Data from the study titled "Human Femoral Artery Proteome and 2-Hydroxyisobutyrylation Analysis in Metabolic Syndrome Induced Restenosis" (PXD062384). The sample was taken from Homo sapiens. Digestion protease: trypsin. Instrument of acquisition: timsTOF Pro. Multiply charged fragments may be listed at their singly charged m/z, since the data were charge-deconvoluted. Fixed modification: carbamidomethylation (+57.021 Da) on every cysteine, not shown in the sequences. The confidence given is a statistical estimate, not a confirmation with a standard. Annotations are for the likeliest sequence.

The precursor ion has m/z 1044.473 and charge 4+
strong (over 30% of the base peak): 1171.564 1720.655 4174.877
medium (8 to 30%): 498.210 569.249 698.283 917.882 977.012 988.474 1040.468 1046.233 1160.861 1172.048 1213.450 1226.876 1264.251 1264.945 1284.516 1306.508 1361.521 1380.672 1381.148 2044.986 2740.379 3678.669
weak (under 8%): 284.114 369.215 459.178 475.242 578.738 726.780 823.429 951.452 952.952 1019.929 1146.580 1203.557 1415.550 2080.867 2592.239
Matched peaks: 823.429 (y7); 2044.986 (y18); 1171.564 (y21^2); 2592.239 (y23); 1380.672 (y25^2); 1264.251 (y34^3); 498.210 (b4); 569.249 (b5); 698.283 (b6); 1284.516 (b11); 1415.550 (b12); 1720.655 (b15); 1160.861 (b31^3); 4174.877 (prec); 369.215 (internal PSLA)
Peptide: SHCIAEVENDEMPADLPSLAADFVESKDVCKNYAEAK + a sodium ion in place of a proton (+21.982 Da) (site open)
Confidence in the match: 40%
Not ruled out: other - 60%
Neutral mass: 4173.863 Da